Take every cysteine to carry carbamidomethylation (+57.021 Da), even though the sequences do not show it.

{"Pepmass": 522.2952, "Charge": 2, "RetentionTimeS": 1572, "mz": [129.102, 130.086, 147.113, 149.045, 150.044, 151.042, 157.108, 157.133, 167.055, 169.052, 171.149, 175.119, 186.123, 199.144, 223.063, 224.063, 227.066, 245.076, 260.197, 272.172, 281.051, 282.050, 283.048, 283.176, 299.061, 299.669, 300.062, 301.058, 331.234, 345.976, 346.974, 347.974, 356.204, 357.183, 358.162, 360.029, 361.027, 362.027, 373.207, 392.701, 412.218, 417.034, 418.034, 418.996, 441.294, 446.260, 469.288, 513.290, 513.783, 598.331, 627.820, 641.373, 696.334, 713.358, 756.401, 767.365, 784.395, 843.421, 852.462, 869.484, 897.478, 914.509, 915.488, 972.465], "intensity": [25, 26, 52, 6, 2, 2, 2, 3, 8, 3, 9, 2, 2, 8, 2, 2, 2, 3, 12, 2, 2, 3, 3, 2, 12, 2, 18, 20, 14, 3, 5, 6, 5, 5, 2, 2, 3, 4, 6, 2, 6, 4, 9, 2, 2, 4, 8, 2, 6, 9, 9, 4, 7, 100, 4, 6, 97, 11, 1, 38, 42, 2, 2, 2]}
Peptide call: RAQLEDAIK [99%]
Modified residues: none
Formula: C44H78N14O15
Monoisotopic mass: 1042.5771 Da
Mass error: -1.2 ppm
Intensity explained: 71%
Bonds covered: 6 of 8
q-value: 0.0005
Fragment annotation: y1-H2O+ 129.102, y1-NH3+ 130.086, y1+ 147.113, ED-H2O internal 227.066, ED internal 245.076, y2+ 260.197, b5++ 299.669, y3+ 331.234, b3+ 356.204, b6++ 357.183, LED internal 358.162, b7++ 392.701, a4+ 441.294, y4+ 446.260, b4+ 469.288, p-H2O++ 513.290, p-NH3++ 513.783, b5+ 598.331, b6-NH3+ 696.334, b6+ 713.358, a7+ 756.401, b7-NH3+ 767.365, b7+ 784.395, a8+ 869.484, b8+ 897.478

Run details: Proteins were proteolysed with trypsin. Note that the instrument was Orbitrap Fusion.